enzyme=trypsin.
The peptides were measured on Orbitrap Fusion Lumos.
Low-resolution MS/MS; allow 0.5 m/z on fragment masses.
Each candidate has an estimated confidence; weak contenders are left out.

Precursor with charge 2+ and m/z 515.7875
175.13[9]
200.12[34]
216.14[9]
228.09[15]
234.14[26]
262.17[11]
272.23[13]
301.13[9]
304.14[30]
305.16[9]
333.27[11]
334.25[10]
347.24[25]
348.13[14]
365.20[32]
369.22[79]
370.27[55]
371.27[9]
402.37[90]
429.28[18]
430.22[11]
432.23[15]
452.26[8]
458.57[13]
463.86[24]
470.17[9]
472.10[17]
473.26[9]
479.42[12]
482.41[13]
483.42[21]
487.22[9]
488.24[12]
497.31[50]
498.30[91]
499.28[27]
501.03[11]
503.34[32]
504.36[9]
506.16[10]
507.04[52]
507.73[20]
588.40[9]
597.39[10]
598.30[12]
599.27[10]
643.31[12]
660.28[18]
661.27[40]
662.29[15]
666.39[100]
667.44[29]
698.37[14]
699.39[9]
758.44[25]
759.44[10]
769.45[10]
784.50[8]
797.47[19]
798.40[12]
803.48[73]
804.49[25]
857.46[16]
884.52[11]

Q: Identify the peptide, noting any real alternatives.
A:
1) NLHYAVVSK | 99%

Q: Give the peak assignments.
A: 200.12 a2 | 216.14 y2-H2O | 228.09 b2 | 234.14 y2 | 333.27 y3 | 347.24 b3-H2O | 365.20 b3 | 402.37 y7(2+) | 432.23 y4 | 503.34 y5 | 504.36 y5 13C | 507.04 precursor-H2O(2+) | 666.39 y6 | 667.44 y6 13C | 698.37 b6 | 797.47 b7 | 798.40 b7 13C | 803.48 y7 | 804.49 y7 13C | 884.52 b8

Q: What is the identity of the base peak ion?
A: The ion at m/z 666.39 is y6, corresponding to the last 6 residues (YAVVSK), charge 1+.